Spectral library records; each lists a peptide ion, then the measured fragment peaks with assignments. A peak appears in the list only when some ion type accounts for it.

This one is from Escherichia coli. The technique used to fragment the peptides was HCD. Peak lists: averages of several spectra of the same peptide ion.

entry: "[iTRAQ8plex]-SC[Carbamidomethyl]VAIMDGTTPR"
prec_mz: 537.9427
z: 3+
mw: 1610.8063
peak_mz: [104.053,133.044,175.120,255.146,272.173,305.212,392.243,531.291,552.274,623.347,646.318,651.343,722.380,777.359,835.464,890.445,961.482]
intensity: [4565,2815,3457,5977,2708,2039,2759,10000,8638,2181,6782,7256,9517,6421,1915,2397,1566]
assignment: ["imm M","imm C(cam)","y1","y2-NH3","y2","whole tag","b1","y5","b2","a3","y6","b3","b4","y7","b5","y8","y9"]
How sure: secure

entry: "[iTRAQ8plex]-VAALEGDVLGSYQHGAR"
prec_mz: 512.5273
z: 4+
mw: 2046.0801
peak_mz: [101.072,102.056,110.072,136.077,175.120,272.125,284.088,302.100,303.179,305.211,379.158,404.280,438.211,440.237,475.318,494.753,546.356,568.295,818.395,875.418,988.505]
intensity: [1481,5225,4219,5933,4414,2432,2410,1865,2805,3098,8047,8320,3025,4834,8960,1522,10000,2300,1605,7534,2952]
assignment: ["imm Q","imm E","imm H","imm Y","y1","internal-GDV","internal-EGD-H2O","internal-EGD","y3","whole tag","internal-SYQ","b1","y8++","y4","b2","y9++","b3","y5","y7","y8","y9"]
How sure: secure